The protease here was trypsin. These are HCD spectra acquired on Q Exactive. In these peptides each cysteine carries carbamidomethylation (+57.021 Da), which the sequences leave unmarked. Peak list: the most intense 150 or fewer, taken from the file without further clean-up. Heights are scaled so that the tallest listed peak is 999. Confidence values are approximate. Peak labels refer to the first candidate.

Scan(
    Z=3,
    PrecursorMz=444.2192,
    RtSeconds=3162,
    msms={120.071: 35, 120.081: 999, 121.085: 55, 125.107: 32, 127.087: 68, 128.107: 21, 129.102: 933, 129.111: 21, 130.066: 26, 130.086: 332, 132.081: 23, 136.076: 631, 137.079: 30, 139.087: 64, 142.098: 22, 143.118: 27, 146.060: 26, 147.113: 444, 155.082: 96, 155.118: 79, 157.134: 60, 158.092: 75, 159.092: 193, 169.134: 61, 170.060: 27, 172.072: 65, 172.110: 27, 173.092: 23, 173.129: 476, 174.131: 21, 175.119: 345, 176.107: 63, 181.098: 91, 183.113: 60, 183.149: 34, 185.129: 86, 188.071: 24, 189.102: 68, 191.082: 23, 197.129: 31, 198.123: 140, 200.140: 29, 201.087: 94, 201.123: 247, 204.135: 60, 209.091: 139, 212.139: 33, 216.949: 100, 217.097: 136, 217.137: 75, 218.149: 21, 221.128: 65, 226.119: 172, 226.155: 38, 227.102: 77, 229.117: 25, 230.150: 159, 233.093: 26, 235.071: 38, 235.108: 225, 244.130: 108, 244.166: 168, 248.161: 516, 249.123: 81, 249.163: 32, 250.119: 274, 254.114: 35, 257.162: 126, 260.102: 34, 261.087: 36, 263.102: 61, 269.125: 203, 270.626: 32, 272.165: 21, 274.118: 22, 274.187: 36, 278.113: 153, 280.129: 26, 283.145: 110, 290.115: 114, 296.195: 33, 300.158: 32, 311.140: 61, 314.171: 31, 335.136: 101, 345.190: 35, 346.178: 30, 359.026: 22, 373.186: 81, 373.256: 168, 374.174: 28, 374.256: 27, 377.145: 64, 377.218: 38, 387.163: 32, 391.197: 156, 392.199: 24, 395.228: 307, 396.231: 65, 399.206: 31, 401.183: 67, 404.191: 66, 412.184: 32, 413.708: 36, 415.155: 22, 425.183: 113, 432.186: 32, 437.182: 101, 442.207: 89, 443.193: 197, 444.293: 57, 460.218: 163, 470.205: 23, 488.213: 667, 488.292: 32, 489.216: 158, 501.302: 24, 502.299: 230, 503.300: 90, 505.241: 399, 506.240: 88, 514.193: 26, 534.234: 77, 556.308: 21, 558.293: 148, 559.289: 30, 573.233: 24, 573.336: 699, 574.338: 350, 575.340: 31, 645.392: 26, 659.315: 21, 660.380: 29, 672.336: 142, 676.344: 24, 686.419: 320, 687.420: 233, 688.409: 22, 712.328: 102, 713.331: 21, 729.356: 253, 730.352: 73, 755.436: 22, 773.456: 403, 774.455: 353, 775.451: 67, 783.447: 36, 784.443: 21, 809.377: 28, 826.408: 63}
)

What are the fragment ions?
120.081 F immonium
121.085 F immonium iso1
129.102 y(1)-H2O
130.086 y(1)-NH3
136.076 Y immonium
137.079 Y immonium iso1
147.113 y(1)
226.119 b(2)-H2O
227.102 b(2)-NH3
230.150 y(2)-H2O
244.130 b(2)
248.161 y(2)
249.163 y(2) iso1
269.125 internal NPG
335.136 internal GNY
373.186 b(3)-H2O
374.174 b(3)-NH3
377.145 internal N[+0.9840]FN
377.218 y(3)-H2O
391.197 b(3)
392.199 b(3) iso1
395.228 y(3)
396.231 y(3) iso1
412.184 internal YFT
413.708 y(7)^2+
425.183 internal NYF
432.186 internal PGNY
488.213 b(4)-NH3
489.216 b(4)-NH3 iso1
505.241 b(4)
506.240 b(4) iso1
558.293 y(4)
659.315 b(6)
672.336 y(5)
712.328 y(6)-NH3
713.331 y(6)-NH3 iso1
729.356 y(6)
809.377 y(7)-NH3
826.408 y(7)

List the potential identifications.
1. KN[+0.9840]FNPGNYFTK (almost certain, 99%)

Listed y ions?
y1, y2, y3, y4, y5, y6 and y7.

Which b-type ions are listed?
b2, b3, b4 and b6.